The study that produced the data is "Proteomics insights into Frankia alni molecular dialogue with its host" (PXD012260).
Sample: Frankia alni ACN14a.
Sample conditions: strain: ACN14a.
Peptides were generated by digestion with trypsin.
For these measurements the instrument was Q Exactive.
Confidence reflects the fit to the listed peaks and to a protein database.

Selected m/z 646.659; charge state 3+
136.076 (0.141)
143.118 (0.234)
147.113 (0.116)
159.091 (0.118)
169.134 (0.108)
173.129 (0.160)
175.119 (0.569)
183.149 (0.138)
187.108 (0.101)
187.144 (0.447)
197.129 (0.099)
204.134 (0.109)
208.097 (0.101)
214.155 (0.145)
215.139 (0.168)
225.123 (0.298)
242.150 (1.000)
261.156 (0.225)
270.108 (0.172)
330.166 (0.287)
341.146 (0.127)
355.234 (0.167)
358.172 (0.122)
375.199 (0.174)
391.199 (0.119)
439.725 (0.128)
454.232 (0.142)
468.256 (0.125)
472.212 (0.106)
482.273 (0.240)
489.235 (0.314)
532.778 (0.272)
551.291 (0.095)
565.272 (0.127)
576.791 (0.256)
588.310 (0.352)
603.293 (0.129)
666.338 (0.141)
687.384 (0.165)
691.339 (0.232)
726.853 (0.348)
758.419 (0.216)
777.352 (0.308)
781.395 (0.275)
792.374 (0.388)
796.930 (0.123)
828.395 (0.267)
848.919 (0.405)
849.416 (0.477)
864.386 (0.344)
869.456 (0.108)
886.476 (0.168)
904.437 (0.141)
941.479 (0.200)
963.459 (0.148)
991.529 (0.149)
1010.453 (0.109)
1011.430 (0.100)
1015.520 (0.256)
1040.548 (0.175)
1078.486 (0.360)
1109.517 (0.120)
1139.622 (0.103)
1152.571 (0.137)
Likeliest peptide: IQLMGGWHEQAVVNNGGK 99%
Mods: none
Theoretical neutral mass: 1936.9578 Da
From protein: Short-chain dehydrogenase/reductase (FRAAL3422, Q0RK92)
Protein positions: 264-281
Taxon: Frankia alni
Neutral mass: 1936.955 Da
Annotated peaks: 147.113: y1, 159.091: immonium W, 187.108: y2-NH3, 204.134: y2, 214.155: a2, 225.123: b2-NH3, 242.150: b2, 261.156: y3, 355.234: b3, 358.172: y4-NH3, 375.199: y4, 472.212: y5-NH3, 576.791: y11++, 588.310: y6, 687.384: y7, 726.853: y14++, 758.419: y8, 792.374: y15++, 848.919: y16++, 849.416: y16++ iso1, 869.456: y9-NH3, 886.476: y9, 904.437: y17-NH3++, 1015.520: y10, 1152.571: y11